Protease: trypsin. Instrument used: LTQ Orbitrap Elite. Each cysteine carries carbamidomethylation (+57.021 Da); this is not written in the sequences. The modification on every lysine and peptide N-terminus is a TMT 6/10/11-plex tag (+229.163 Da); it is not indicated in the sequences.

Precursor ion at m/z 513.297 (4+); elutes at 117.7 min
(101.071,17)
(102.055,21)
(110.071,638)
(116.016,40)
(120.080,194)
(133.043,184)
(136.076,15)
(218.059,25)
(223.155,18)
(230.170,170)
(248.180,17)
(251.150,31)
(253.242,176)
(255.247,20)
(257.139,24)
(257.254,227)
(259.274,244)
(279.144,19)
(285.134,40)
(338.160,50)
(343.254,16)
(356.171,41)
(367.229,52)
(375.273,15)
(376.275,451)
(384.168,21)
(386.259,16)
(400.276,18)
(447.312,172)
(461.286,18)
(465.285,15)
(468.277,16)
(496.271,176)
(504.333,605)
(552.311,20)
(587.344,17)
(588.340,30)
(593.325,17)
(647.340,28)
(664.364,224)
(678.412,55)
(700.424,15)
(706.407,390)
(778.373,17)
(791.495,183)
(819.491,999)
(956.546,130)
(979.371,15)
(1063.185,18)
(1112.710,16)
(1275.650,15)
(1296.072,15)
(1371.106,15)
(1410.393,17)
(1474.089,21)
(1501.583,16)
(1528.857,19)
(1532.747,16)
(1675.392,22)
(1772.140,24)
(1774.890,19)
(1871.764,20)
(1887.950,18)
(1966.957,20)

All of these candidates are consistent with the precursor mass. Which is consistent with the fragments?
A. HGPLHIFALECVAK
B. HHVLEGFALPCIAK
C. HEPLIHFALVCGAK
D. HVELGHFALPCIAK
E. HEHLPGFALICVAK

Option C, HEPLIHFALVCGAK. Matched ions (b and y): 4 for A, 3 for B, 11 for C, 3 for D and 6 for E.

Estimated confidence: 99%
Fragment assignments: 102.06 = imm. E, 110.07 = imm. H, 120.08 = imm. F, 133.04 = imm. C(cam), 218.06 = int CG, 223.16 = int IH-CO, 230.17 = cleaved tag, 251.15 = int IH, 257.14 = int HF-CO, 285.13 = int HF, 356.17 = int HFA, 367.23 = b1+, 376.28 = y1+, 447.31 = y2+, 461.29 = int PLIH, 468.28 = a2+, 496.27 = b2+, 504.33 = y3+, 552.31 = b7++, 593.33 = b3+, 647.34 = y4-NH3+, 664.36 = y4+, 678.41 = a4+, 706.41 = b4+, 791.50 = a5+, 819.49 = b5+, 956.55 = b6+